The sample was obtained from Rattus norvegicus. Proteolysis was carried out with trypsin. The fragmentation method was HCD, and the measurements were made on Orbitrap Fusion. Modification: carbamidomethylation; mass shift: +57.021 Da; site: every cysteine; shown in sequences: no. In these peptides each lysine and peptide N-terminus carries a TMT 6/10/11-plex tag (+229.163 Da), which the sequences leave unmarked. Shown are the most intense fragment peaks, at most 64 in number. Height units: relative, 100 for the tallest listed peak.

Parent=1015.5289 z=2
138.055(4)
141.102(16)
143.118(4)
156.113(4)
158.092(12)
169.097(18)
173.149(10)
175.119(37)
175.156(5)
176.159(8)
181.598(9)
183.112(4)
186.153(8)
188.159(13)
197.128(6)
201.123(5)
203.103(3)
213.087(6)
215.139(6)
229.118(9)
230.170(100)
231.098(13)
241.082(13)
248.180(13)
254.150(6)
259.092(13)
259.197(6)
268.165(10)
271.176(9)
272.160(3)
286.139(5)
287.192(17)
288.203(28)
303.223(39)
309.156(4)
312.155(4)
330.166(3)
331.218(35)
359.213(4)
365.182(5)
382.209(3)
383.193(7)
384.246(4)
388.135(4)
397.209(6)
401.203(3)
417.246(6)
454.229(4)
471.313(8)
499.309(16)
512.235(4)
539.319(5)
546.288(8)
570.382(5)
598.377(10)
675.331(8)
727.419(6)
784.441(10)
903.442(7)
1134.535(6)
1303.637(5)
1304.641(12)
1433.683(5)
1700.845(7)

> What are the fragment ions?
y1 at 175.119, y2 at 288.203, y3 at 417.246, y4 at 546.288, y5 at 675.331, y7 at 903.442, y11 at 1303.637, b1 at 331.218, b3 at 499.309, b4 at 598.377, b5 at 727.419, b6 at 784.441, y1-NH3 at 158.092, y2-NH3 at 271.176, a1 at 303.223, a3 at 471.313, a4 at 570.382, int(GLT-H2O) at 254.150, int(PAV) at 268.165, int(GLT) at 272.160, int(VEG) at 286.139, int(TEV-H2O) at 312.155, int(TEV) at 330.166, int(EEE) at 388.135, int(PAVE) at 397.209, int(EGLT) at 401.203, int(PAVEG) at 454.229, whole tag at 230.170

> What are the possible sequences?
TPAVEGLTEVEEEELR, probability 99%

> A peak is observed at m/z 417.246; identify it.
m/z 417.246 is labelled y3, which refers to the last 3 residues (ELR), charge 1+.

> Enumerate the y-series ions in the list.
y1, y2, y3, y4, y5, y7 and y11.

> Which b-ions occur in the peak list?
b1, b3, b4, b5 and b6.